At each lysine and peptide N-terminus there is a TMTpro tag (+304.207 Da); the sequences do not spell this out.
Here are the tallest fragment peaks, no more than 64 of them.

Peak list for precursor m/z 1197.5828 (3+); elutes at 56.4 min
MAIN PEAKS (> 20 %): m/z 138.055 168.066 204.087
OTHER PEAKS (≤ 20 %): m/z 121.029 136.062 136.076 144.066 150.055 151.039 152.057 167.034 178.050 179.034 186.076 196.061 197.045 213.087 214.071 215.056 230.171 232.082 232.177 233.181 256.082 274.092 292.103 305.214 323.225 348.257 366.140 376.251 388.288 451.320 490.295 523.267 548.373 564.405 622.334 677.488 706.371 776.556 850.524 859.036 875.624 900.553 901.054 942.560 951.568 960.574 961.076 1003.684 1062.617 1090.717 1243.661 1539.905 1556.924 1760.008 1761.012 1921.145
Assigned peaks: y1 +K (451.32); y2 +L (564.41); y3 +L (677.49); y4 +V (776.56); y5 +V (875.62); y7 +GA (1003.68); y8 +S (1090.72); b1 +A (376.25); b2 +N (490.30); a1 (348.26); HexNAc fragment (138.06); HexNAc fragment (144.07); HexNAc-2H2O (168.07); HexNAc-H2O (186.08); HexNAc (204.09); NeuAc-H2O (274.09); NeuAc (292.10); HexHexNAc (366.14); Y0²⁺ (859.04); Y1²⁺ (960.57); cleaved tag (305.21); Y1²⁺ isotope (961.08)
Candidate: AN(HexNAc3Hex6NeuAc1)HSGAVVLLK isolated at M+1, probable
PTMs: an N-glycan of composition HexNAc3Hex6NeuAc1 on N2
Calculated monoisotopic mass: 3588.7048 Da
Explained intensity: 81%
Backbone bonds with an ion: 9 of 10
Protein match: Integrin alpha-6 (Itga6, Q61739)
Protein positions: 283-293
Organism: Mus musculus
Order taken from the database: G5-A6

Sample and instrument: Material from Mus musculus was analysed. The sample: run type: fraction series; material: leukemia cells from xenograft; health: CRLF2-rearranged Ph-like B-cell acute lymphoblastic leukemia; treatment: ruxolitinib in vivo; extract: TiO2 phosphopeptide enrichment; mixed channels: ruxolitinib 0, 3, 7, 28, 56 days in two xenograft models; fraction: 9. For digestion, trypsin was used. Spectra were recorded on Q Exactive HF using HCD fragmentation.